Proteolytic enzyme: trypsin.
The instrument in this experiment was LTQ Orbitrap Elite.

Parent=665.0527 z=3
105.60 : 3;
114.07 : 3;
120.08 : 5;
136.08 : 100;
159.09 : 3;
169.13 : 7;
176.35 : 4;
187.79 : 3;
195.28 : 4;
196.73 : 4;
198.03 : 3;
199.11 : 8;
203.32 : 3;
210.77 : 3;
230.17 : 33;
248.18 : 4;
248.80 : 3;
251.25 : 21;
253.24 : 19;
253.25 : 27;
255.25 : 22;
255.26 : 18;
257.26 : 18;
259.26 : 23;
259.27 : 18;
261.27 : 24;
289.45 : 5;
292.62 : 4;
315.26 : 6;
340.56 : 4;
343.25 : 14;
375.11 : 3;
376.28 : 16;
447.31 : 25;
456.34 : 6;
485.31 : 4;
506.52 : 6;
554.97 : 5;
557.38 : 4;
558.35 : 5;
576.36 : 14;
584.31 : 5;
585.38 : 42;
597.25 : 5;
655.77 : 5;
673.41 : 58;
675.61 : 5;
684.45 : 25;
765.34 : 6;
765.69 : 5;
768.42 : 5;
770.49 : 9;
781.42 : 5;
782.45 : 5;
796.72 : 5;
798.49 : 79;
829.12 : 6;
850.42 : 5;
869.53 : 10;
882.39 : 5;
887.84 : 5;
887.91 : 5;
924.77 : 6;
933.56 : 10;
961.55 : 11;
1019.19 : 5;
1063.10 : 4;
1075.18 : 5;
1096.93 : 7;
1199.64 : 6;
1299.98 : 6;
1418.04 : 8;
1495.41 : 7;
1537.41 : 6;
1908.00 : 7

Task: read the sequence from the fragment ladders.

Precursor record: m/z 665.0527 | charge 3+ | neutral mass 1992.136 Da.

Reading the y ions from the C-terminus, with water plus a proton (19.018) as the start:
y1 376.28: +357.26 = K(+229.16)
y2 447.31: +71.03 = A
y3 576.36: +129.05 = E
y4 673.41: +97.05 = P
y6 869.53: +196.12 = perhaps P + V (order unknown)
From the final y ion to the full peptide (MH+): 1123.61 = residues left unassigned

b series from the N-terminal end, starting value H+ (1.007):
b1 343.25: +342.24 = L/I with the terminal +229.16
b2 456.34: +113.09 = L/I
b3 585.38: +129.04 = E
b4 684.45: +99.07 = V
b5 798.49: +114.04 = N
b6 961.55: +163.06 = Y

Joining the ladders at b 961.55 and y 869.53: 163.07 = Y

These singly charged ions give only part of the sequence: (tmt)-LLEVNYY[196.12 Da]PEAK(tmt). Leu and Ile weigh the same, so both are written L.

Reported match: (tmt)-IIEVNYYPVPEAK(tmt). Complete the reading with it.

196.12: PV, 196.121 by calculation
Total: 1992.134 Da calculated, 1992.136 Da from the precursor.

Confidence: almost certain
Assigned peaks: 136.08: Imm-Y; 230.17: cleaved tag; 315.26: a1; 343.25: b1; 376.28: y1; 447.31: y2; 456.34: b2; 557.38: a3; 558.35: y3-H2O; 576.36: y3; 585.38: b3; 673.41: y4; 684.45: b4; 798.49: b5; 869.53: y6; 933.56: a6; 961.55: b6